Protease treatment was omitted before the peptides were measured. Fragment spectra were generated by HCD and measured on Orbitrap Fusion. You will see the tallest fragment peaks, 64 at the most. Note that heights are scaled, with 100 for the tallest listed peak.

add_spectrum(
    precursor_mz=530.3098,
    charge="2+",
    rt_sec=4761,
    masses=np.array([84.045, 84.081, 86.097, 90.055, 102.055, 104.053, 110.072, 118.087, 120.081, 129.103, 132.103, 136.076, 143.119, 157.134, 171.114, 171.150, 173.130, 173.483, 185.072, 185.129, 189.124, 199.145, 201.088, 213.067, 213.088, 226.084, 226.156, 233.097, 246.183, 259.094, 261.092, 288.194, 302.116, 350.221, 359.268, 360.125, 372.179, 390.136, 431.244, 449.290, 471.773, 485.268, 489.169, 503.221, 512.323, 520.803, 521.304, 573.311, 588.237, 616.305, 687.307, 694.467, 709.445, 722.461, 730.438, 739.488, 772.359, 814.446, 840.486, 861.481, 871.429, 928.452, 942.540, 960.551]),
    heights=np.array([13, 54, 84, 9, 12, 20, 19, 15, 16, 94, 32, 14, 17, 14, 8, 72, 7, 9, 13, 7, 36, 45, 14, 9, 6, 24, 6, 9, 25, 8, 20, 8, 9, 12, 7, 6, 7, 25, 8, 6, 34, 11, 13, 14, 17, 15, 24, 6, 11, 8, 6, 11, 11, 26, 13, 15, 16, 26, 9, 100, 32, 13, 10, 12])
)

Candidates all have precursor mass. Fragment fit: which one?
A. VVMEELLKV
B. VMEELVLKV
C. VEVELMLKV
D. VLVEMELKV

Choice A, VVMEELLKV. b and y ions matched: 11 for A, 7 for B, 7 for C and 7 for D.

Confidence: 99%
Fragment assignments:
118.087: y1
246.183: y2
359.268: y3
730.438: y6
861.481: y7
431.244: y7^2+
960.551: y8
199.145: b2
814.446: b7
942.540: b8
471.773: b8^2+
171.150: a2
521.304: precursor-H2O^2+
372.179: int. EEL
390.136: int. MEE
485.268: int. EELL
503.221: int. MEEL
84.045: imm. E-H2O
84.081: imm. K-NH3
86.097: imm. L/I
102.055: imm. E
104.053: imm. M